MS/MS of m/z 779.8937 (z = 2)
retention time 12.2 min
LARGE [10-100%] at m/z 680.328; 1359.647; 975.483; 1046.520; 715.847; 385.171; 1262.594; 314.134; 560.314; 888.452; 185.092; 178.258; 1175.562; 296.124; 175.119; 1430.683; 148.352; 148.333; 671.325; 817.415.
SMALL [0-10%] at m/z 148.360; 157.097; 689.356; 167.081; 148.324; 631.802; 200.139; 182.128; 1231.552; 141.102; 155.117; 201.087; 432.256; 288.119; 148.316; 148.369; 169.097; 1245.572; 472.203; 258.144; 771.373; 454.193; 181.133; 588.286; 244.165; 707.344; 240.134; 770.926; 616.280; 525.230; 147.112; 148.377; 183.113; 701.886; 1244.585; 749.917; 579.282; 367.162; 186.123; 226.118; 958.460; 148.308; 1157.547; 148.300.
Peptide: KAPSEASAQEQREK (99%)
Theoretical neutral mass: 1557.7747 Da; Precursor error: -1.2 ppm; Explained intensity: 76%; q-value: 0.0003; Source protein: rRNA methyltransferase 3, mitochondrial (MRM3, Q9HC36); Residues: 60-73; Taxon: Homo sapiens; Measured neutral mass: 1557.773 Da; Order taken from the database: R12-E13
Peak labels: y1 147.112; y3 432.256; y4 560.314; y5 689.356; y6 817.415; y7 888.452; y8 975.483; y9 1046.520; y10 1175.562; y10^2+ 588.286; y11 1262.594; y11^2+ 631.802; y12 1359.647; y12^2+ 680.328; y13 1430.683; y13^2+ 715.847; b2 200.139; y2-18 258.144; y8-17 958.460; y10-18 1157.547; y10-18^2+ 579.282; y11-18 1244.585; y11-17 1245.572; b2-18 182.128; b2-17 183.113; parent-17^2+ 771.373; internal AP-28 141.102; internal PS-28 157.097; internal PS-18 167.081; internal AP 169.097; internal PS 185.092; internal EA 201.087; internal SEA 288.119; internal PSE-18 296.124; internal PSE 314.134; internal APSE 385.171; internal PSEAS 472.203

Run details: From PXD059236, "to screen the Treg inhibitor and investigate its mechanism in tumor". Derived from Homo sapiens. The sample: strain: HEK293T expressing RUNX1-Clu-Myc; genotype: overexpression of RUNX1-Clu-Myc; treatment: MG132 then Lanatoside C; dose: MG132 5 µM; time: MG132 1 h, then Lanatoside C 6 h. The sample was digested using trypsin. Acquired on Orbitrap Fusion Lumos with HCD.